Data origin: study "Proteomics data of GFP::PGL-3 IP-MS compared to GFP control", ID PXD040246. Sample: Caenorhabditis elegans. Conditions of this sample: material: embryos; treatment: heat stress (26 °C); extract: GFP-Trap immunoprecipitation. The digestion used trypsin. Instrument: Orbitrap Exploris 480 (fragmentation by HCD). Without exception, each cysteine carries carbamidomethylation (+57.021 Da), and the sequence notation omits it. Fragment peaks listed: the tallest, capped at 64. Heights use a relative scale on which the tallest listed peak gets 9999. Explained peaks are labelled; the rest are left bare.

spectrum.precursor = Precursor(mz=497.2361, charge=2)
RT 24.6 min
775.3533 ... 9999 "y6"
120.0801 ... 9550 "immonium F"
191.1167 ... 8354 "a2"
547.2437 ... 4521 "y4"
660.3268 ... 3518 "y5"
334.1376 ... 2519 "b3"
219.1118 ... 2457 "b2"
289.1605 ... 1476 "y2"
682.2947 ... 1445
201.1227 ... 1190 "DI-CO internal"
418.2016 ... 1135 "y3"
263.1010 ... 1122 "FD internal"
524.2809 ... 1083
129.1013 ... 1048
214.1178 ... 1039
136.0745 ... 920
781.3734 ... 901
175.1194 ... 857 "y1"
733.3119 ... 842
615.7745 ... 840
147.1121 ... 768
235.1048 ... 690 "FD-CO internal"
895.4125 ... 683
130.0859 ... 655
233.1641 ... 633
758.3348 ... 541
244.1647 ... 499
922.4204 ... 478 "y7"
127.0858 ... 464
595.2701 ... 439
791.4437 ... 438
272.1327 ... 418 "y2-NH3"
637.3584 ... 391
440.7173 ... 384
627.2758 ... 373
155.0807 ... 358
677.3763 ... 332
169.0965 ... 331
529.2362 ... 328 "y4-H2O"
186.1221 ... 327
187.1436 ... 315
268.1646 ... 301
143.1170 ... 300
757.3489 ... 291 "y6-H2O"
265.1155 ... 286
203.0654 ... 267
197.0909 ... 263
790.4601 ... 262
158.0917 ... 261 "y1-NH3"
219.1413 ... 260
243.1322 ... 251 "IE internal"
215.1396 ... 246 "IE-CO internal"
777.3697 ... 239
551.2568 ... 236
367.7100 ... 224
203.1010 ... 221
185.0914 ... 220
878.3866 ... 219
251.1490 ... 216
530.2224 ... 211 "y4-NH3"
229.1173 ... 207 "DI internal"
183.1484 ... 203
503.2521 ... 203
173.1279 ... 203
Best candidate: AFDIEENR, 99%
Molecular formula: C42H64N12O16; Calculated monoisotopic mass: 992.4563 Da; Mass error: +1.3 ppm; Protein's organism: Caenorhabditis elegans; Order taken from the database: none